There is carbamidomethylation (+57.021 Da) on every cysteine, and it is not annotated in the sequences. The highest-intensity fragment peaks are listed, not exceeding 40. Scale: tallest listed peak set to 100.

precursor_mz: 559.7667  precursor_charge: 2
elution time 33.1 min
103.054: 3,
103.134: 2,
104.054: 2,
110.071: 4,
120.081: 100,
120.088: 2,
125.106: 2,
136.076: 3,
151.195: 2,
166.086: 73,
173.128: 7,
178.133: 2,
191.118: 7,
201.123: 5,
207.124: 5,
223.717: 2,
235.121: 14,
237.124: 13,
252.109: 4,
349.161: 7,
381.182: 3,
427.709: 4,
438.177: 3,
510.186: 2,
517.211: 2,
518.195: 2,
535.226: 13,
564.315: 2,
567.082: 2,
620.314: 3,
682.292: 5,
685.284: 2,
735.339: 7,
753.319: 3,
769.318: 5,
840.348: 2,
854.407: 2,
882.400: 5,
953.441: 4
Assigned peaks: {"120.081": "F immonium", "166.086": "y1", "535.226": "int. PHNAD", "237.124": "y2", "349.161": "int. PHN", "173.128": "a2", "735.339": "b7", "682.292": "int. PHNADF", "201.123": "b2", "882.400": "b8", "110.071": "H immonium", "953.441": "b9", "252.109": "int. HN", "620.314": "b6", "854.407": "a8"}
Peptide: LSPHNADFAF
Conf.: 0.98
Modified residues: none | Precursor error: -0.4 ppm | Backbone bonds with an ion: 5 of 9 | From protein: Alpha-1-antitrypsin homolog (LOC106608112, A0A1S3SAE4) | Position in protein: 59-68 | Protein's organism: Salmo salar | Measured neutral mass: 1117.519 Da | Order not shown by the fragments: L1-S2, P3-A6

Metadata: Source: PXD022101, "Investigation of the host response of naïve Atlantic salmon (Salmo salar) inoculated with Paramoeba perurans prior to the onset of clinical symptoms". Taxonomy: Salmo salar. The sample: material: blood serum. Enzymatic digestion was performed using trypsin. Fragmentation: HCD; instrument: Q Exactive.